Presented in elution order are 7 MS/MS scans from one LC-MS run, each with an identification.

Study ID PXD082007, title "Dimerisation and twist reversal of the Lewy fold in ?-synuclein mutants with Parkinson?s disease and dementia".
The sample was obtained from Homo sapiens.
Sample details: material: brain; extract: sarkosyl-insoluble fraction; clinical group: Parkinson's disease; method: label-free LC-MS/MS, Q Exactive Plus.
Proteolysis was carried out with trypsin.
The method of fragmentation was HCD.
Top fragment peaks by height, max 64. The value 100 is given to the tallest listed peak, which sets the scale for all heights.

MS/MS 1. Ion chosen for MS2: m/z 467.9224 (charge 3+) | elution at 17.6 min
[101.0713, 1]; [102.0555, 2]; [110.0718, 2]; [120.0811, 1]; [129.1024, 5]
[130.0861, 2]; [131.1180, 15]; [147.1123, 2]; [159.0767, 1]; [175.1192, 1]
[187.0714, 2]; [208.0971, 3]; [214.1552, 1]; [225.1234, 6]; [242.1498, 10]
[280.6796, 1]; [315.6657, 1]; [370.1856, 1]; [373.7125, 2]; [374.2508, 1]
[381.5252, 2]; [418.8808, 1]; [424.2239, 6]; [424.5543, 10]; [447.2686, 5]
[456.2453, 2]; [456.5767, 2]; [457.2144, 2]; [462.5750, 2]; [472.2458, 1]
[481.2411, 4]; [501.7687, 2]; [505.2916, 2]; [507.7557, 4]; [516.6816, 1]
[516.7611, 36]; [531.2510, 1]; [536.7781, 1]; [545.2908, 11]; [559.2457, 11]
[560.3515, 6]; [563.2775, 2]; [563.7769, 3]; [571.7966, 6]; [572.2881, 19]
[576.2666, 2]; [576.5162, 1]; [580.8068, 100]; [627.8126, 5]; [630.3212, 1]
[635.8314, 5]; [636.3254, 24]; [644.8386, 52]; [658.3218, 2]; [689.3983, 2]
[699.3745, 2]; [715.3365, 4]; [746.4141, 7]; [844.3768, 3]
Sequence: IQASFRGHMARK
Match confidence: 99%
Alternatives: none
Modifications: none
Error: -0.4 ppm
Explained intensity: 56%
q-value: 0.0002
Organism: Homo sapiens
Identified fragments:
y1	147.1123
y3	374.2508
y4	505.2916
y6	699.3745
y8++	501.7687
y9++	545.2908
y10++	580.8068
y11++	644.8386
b2	242.1498
y1-H2O	129.1024
y1-NH3	130.0861
y9-NH3++	536.7781
y11-H2O++	635.8314
y11-NH3++	636.3254
b2-NH3	225.1234
a2	214.1552
internal AS	159.0767
immonium Q	101.0713
immonium H	110.0718
immonium F	120.0811

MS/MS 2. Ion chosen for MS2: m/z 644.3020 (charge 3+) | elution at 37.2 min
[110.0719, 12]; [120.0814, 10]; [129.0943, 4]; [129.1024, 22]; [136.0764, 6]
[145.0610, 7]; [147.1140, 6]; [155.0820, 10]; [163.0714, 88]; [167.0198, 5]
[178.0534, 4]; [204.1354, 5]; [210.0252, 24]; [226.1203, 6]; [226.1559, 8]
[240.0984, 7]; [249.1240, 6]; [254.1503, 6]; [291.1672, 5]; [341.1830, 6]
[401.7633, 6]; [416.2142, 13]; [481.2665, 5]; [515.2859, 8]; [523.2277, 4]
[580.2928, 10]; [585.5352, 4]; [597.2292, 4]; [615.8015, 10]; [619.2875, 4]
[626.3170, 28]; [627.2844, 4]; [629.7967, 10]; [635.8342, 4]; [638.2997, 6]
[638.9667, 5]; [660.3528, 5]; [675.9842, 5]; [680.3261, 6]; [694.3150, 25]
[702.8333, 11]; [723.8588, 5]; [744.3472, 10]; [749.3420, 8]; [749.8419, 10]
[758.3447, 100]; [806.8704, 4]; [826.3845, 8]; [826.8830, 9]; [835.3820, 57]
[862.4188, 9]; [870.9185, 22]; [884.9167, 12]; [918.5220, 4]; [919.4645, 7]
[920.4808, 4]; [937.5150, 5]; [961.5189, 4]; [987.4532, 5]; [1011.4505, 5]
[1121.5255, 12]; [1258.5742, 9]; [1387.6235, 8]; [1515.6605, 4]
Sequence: VERQFSTASDHEQPGVSG
Match confidence: 99%
Alternatives: none
Modifications: none
Error: +1.3 ppm
Explained intensity: 60%
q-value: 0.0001
Organism: Homo sapiens
Identified fragments:
y2	163.0714
y5	416.2142
b5	660.3528
b8	919.4645
b10	1121.5255
b11	1258.5742
b11++	629.7967
b12	1387.6235
b12++	694.3150
b13++	758.3447
b14++	806.8704
b15++	835.3820
b16++	884.9167
y2-H2O	145.0610
b13-H2O++	749.3420
b15-H2O++	826.3845
precursor-H2O+++	638.2997
internal PG	155.0820
internal QP	226.1203
internal PGV	254.1503
internal PGVS	341.1830
immonium H	110.0719
immonium F	120.0814
b13-H2O++ 13C	749.8419
b15-H2O++ 13C	826.8830

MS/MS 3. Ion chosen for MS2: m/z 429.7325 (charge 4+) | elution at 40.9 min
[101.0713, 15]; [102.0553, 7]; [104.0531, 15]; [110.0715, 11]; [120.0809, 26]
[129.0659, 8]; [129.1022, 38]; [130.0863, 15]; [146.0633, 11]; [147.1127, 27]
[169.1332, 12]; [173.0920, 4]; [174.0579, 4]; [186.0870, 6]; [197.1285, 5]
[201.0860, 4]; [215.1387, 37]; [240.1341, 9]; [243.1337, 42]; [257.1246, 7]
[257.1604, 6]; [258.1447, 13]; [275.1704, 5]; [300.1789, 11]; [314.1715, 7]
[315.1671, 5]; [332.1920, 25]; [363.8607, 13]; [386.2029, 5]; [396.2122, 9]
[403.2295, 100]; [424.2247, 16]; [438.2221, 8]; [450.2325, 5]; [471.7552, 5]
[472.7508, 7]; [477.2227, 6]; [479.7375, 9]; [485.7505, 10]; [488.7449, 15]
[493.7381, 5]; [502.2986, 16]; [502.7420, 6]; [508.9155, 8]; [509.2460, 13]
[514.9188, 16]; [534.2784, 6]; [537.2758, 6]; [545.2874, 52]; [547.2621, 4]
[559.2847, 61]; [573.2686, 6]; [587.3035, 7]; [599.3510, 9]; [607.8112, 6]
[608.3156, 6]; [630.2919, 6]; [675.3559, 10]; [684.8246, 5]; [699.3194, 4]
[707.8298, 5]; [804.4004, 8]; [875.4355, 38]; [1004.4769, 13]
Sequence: IEAEKGRDAFPVAGQK
Match confidence: 99%
Alternatives: none
Modifications: none
Error: +0.4 ppm
Explained intensity: 60%
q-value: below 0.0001
Organism: Homo sapiens
Identified fragments:
y1	147.1127
y2	275.1704
y3	332.1920
y4	403.2295
y5	502.2986
y6	599.3510
y6++	300.1789
b2	243.1337
b3	314.1715
b8++	450.2325
b9++	485.7505
b10++	559.2847
b11++	607.8112
y1-H2O	129.1022
y1-NH3	130.0863
y2-H2O	257.1604
y2-NH3	258.1447
y3-NH3	315.1671
y4-NH3	386.2029
a2	215.1387
internal AG	129.0659
internal PV-CO	169.1332
internal EA-CO	173.0920
internal GQ	186.0870
internal PV	197.1285
internal EA	201.0860
internal AGQ	257.1246
immonium Q	101.0713
immonium E	102.0553
immonium F	120.0809
b11++ 13C	608.3156

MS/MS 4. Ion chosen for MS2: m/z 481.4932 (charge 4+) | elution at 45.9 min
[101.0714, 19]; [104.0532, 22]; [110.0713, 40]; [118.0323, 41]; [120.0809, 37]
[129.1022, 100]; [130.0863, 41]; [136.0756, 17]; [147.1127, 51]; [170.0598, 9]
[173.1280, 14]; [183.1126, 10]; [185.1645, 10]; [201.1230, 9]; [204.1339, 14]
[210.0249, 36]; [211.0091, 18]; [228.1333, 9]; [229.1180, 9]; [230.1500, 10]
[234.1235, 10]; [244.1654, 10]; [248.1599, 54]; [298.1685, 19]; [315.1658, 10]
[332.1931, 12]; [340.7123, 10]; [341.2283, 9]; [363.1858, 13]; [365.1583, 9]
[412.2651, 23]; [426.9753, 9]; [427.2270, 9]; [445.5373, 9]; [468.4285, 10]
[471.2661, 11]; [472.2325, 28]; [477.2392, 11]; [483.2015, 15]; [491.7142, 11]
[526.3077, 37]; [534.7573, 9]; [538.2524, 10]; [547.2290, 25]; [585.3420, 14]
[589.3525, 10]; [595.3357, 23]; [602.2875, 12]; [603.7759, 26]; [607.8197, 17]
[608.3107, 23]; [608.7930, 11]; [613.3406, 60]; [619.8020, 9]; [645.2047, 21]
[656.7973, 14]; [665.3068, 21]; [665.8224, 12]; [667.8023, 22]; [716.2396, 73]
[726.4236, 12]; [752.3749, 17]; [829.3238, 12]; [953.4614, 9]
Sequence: MSHRDSNHQLQLLDTK
Match confidence: 90%
Alternatives: none
Modifications: none
Error: +0.4 ppm
Explained intensity: 39%
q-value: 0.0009
Organism: Homo sapiens
Identified fragments:
y1	147.1127
y2	248.1599
y3	363.1858
y5	589.3525
y14++++	426.9753
b8++	483.2015
b9++	547.2290
b9+++	365.1583
b10++	603.7759
b11++	667.8023
b11+++	445.5373
y1-H2O	129.1022
y1-NH3	130.0863
y2-H2O	230.1500
y8-NH3++	471.2661
precursor-NH3++++	477.2392
immonium Q	101.0714
immonium M	104.0532
immonium H	110.0713
y14++++ 13C	427.2270

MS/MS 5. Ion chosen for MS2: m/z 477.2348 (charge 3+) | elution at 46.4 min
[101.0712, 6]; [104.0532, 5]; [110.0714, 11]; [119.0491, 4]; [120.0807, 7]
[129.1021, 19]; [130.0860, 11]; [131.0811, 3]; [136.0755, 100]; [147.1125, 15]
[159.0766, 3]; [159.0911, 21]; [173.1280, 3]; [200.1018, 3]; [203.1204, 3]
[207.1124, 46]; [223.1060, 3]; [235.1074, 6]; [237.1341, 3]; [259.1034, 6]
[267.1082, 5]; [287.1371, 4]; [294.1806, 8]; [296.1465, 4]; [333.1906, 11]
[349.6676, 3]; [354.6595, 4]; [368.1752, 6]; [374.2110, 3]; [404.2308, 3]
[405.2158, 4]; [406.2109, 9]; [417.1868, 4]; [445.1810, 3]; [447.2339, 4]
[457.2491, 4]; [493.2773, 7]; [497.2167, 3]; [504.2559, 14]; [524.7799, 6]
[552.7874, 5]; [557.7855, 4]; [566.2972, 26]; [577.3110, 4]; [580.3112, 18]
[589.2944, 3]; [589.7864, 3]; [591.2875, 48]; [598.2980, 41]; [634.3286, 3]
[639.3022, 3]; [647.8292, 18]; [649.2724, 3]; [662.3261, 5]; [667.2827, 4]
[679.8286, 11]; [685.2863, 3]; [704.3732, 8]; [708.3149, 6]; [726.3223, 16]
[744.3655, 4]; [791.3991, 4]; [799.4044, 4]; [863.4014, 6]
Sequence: AYM[+15.9949]RTSISGNWK
Match confidence: 99%
Alternatives: none
Modifications: oxidation on M3
Error: +0.4 ppm
Explained intensity: 73%
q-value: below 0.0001
Identified fragments:
y1	147.1125
y2	333.1906
y3	447.2339
y4	504.2559
y5	591.2875
y5++	296.1465
y6	704.3732
y7	791.3991
y9++	524.7799
y10++	598.2980
y11++	679.8286
b2	235.1074
b6	726.3223
y1-H2O	129.1021
y1-NH3	130.0860
y10-CH4SO++	566.2972
y10-H2O++	589.2944
y10-NH3++	589.7864
y11-CH4SO++	647.8292
b6-CH4SO	662.3261
b6-H2O	708.3149
b6-H2O++	354.6595
a2	207.1124
internal SGN	259.1034
internal SGNW	445.1810
immonium M	104.0532
immonium Y	136.0755
immonium W	159.0911

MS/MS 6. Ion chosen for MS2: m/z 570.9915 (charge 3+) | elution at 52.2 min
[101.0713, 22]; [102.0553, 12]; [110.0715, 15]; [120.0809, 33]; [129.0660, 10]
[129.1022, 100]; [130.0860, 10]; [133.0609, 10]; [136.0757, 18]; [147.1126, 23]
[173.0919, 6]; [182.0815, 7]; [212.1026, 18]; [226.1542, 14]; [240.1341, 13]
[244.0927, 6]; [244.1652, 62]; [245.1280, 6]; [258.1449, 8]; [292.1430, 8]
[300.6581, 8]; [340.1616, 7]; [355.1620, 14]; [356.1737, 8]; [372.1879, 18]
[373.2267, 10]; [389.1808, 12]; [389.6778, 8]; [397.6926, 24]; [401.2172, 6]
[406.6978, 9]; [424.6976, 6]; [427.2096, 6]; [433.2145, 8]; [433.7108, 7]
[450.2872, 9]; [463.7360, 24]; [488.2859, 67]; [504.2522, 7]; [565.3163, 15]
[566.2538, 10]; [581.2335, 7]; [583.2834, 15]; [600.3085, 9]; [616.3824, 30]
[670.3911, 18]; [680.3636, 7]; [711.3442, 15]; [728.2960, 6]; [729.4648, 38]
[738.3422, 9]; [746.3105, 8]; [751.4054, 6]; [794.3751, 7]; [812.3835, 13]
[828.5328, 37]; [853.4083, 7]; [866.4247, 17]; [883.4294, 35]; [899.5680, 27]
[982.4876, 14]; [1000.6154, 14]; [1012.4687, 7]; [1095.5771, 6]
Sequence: KENPNQTAVIKPFPK
Match confidence: 99%
Alternatives: none
Modifications: none
Error: +3.6 ppm
Explained intensity: 77%
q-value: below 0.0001
Organism: Homo sapiens
Identified fragments:
y1	147.1126
y2	244.1652
y4	488.2859
y5	616.3824
y6	729.4648
y7	828.5328
y8	899.5680
y8++	450.2872
y9	1000.6154
y12++	670.3911
b2	258.1449
b3	372.1879
b5	583.2834
b5++	292.1430
b6	711.3442
b6++	356.1737
b7	812.3835
b7++	406.6978
b8	883.4294
b9	982.4876
b10	1095.5771
y1-H2O	129.1022
y1-NH3	130.0860
y2-H2O	226.1542
b2-H2O	240.1341
b3-NH3	355.1620
b5-NH3	566.2538
b7-H2O	794.3751
b7-H2O++	397.6926
b8-H2O++	433.2145
precursor-NH3+++	565.3163
internal TA	173.0919
internal NP	212.1026
internal EN	244.0927
internal PF	245.1280
internal PNQ	340.1616
immonium Q	101.0713
immonium E	102.0553
immonium F	120.0809

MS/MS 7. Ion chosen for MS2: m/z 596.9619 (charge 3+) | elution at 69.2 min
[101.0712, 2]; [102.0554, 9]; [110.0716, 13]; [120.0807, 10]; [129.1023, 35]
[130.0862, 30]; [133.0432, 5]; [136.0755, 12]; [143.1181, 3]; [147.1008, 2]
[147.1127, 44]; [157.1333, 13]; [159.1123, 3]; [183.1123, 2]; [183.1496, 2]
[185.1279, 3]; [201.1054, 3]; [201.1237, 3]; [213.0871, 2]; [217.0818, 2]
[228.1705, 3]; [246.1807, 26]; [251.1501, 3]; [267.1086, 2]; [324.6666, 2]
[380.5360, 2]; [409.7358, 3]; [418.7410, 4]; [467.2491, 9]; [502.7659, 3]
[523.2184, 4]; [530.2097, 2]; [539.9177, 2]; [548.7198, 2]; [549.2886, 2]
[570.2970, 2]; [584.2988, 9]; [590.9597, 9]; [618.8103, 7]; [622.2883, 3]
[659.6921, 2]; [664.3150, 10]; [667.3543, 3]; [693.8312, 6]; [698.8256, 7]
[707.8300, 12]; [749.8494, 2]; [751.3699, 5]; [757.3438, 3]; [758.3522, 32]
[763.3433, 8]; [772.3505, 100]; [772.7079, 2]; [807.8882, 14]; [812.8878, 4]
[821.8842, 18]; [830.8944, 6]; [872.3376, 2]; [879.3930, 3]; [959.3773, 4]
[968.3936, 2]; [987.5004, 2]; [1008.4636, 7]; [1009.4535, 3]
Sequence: FSRSALRDAYC[+57.0215]SEVK
Match confidence: 99%
Alternatives: none
Modifications: carbamidomethylation on C11
Error: +0.8 ppm
Explained intensity: 70%
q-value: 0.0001
Organism: Homo sapiens
Identified fragments:
y1	147.1127
y2	246.1807
y5	622.2883
b7++	409.7358
b8++	467.2491
b9++	502.7659
b10++	584.2988
b11++	664.3150
b12++	707.8300
b13++	772.3505
b14++	821.8842
y1-H2O	129.1023
y1-NH3	130.0862
y2-H2O	228.1705
b9-NH3	987.5004
b12-H2O++	698.8256
b13-H2O++	763.3433
b14-H2O++	812.8878
precursor-H2O+++	590.9597
internal AL-CO	157.1333
internal AL	185.1279
internal SE	217.0818
immonium E	102.0554
immonium F	120.0807
immonium C(cam)	133.0432
immonium Y	136.0755